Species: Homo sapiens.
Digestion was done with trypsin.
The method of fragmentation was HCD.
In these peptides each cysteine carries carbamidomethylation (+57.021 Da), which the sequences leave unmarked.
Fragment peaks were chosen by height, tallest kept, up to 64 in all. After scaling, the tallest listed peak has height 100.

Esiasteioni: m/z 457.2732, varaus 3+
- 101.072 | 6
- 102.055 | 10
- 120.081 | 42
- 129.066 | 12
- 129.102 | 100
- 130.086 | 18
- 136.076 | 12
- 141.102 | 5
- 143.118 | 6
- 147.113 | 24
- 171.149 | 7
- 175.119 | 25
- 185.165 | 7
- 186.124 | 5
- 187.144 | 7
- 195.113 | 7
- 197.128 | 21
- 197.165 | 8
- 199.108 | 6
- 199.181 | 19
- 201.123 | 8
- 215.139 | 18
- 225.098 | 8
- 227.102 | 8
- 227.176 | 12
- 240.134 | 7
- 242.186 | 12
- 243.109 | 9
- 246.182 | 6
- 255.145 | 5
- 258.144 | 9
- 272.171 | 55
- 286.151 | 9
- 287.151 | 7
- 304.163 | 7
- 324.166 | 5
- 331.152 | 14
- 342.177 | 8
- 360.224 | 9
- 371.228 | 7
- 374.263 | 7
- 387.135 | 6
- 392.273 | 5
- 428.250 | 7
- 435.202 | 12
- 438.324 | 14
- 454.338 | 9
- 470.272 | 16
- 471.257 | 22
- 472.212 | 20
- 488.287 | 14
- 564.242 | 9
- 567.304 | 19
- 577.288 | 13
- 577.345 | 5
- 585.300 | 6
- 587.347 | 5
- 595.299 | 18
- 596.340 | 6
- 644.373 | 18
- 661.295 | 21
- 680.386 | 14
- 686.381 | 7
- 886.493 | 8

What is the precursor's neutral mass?
Neutral mass = 3 × (m/z − 1.00728) = 1368.798 Da.

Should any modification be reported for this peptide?
Nope.

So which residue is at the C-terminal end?
K = lysine.

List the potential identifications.
EILKEIGVQNVK, 99%

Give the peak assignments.
101.072 (Q immonium) | 102.055 (a1) | 129.102 (y1-18) | 130.086 (y1-17) | 147.113 (y1) | 215.139 (a2) | 246.182 (y2) | 360.224 (y3) | 470.272 (y4-18) | 471.257 (y4-17) | 488.287 (y4) | 587.347 (y5) | 644.373 (y6) | 886.493 (y8)

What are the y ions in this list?
y1, y2, y3, y4, y5, y6 and y8.